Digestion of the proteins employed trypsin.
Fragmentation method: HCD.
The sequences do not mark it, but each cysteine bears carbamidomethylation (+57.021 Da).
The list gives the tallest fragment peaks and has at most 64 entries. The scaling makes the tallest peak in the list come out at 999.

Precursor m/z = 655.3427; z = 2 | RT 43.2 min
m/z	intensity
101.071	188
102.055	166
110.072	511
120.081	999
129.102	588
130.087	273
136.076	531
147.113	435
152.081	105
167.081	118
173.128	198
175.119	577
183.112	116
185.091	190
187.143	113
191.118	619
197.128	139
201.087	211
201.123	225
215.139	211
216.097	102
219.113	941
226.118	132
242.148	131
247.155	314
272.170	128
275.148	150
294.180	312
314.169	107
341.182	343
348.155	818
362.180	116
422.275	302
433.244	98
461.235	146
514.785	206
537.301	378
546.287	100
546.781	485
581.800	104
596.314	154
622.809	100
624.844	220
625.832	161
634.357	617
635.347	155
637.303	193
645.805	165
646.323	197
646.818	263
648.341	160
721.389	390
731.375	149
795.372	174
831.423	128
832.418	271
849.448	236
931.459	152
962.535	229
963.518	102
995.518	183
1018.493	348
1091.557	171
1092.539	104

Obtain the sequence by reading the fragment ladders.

The neutral mass calculated from the precursor m/z 655.3427 and charge 2+ is 1308.671 Da.

y series, reading in from the C-terminus, initial value water plus a proton (19.018):
y1 147.113: +128.095 = K
y2 294.180: +147.067 = F
y3 422.275: +128.095 = K
y4 537.301: +115.026 = maybe D
y5 634.357: +97.056 = P
y6 721.389: +87.032 = S
y7 849.448: +128.059 = Q
y8 962.535: +113.087 = L/I
Difference between MH+ and the last y ion: 347.14 = residues not identified by this step

b series, N-terminal end first, starting from the mass of a proton (1.007):
b2 219.113: +218.106 = perhaps A + F (order unknown)
b3 348.155: +129.042 = E
b4 461.235: +113.080 = L/I

Together the steps give <218.106>ELQSP<115.026>KFK, with each open stretch written as its mass. L is written for L/I.

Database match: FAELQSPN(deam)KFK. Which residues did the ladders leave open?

218.106 = FA (calculated 218.106)
115.026 = N(deam) (calculated 115.027)
Calculated mass 1308.671 Da; observed 1308.671 Da.

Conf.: 0.98
Labelled peaks: 147.11 -> y1, 294.18 -> y2, 422.28 -> y3, 537.30 -> y4, 634.36 -> y5, 721.39 -> y6, 849.45 -> y7, 962.54 -> y8, 1091.56 -> y9, 546.29 -> y9++, 581.80 -> y10++, 219.11 -> b2, 348.16 -> b3, 461.24 -> b4, 129.10 -> y1-H2O, 130.09 -> y1-NH3, 831.42 -> y7-H2O, 832.42 -> y7-NH3, 191.12 -> a2, 433.24 -> a4, 646.82 -> prec-NH3++, 167.08 -> int SP-H2O, 185.09 -> int SP, 201.09 -> int AE, 216.10 -> int QS, 242.15 -> int LQ, 314.17 -> int AEL, 341.18 -> int PN(deam)K, 101.07 -> imm. Q, 102.06 -> imm. E, 120.08 -> imm. F